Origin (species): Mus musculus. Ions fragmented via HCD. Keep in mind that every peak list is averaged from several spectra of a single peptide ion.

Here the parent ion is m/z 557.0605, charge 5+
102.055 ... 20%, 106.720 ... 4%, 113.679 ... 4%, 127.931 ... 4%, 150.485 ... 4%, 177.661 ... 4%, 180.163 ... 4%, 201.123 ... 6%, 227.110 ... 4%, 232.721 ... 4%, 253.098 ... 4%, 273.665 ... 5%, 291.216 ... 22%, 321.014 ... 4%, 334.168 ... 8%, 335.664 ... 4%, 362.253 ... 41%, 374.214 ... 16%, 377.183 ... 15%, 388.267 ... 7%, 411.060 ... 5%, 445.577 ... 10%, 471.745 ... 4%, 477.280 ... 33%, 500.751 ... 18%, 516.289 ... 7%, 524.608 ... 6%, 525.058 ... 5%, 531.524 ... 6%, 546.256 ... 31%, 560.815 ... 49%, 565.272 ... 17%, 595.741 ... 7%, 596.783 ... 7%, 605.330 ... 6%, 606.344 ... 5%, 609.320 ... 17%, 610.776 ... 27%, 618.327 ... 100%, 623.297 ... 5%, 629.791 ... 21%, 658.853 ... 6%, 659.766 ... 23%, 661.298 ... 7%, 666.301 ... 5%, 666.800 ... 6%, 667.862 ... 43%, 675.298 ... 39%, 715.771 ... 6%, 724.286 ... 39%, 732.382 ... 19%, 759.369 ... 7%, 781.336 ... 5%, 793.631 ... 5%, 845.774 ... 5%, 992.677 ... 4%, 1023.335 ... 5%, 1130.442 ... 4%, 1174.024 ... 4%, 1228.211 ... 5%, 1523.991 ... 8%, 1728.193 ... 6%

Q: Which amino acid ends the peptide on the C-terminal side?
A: The residue is lysine (K).

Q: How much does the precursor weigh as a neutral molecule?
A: The value is 2780.266 Da, the product of (m/z − 1.00728) and 5.

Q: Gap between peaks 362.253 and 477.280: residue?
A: Here the gap is 115.027, a match for aspartate (D) with its residue mass of 115.027.

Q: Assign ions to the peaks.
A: [(291.22, "y1 +K(itraq4)"), (362.25, "y2 +A"), (477.28, "y3 +D"), (560.82, "y9^2+"), (618.33, "y10^2+ +D"), (667.86, "y11^2+ +V"), (445.58, "y11^3+"), (732.38, "y12^2+ +E"), (374.21, "b5^2+"), (659.77, "b9^2+"), (724.29, "b10^2+ +E"), (609.32, "y10-H2O^2+"), (658.85, "y11-H2O^2+"), (546.26, "b8-H3PO4^2+"), (610.78, "b9-H3PO4^2+"), (675.30, "b10-H3PO4^2+"), (715.77, "b10-NH3^2+"), (516.29, "int. DGK(itraq4)A"), (102.06, "immonium E")]

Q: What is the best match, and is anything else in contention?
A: (itraq4)-K(itraq4)GTGDC(cam)S(ph)DEEVDGK(itraq4)ADGADAK(itraq4) 0.95 / (itraq4)-K(itraq4)GT(ph)GDC(cam)SDEEVDGK(itraq4)ADGADAK(itraq4) 0.05
The fragments leave the site open.

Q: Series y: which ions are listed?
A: y1, y2, y3, y9, y10, y11 and y12.

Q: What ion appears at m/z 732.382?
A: The ion y12^2+ accounts for m/z 732.382: the last 12 residues (EVDGKADGADAK), charge 2+.

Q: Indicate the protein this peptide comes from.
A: Myosin-9 (Myh9, Q8VDD5), residues 1937 to 1957.

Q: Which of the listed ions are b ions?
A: b5, b9 and b10.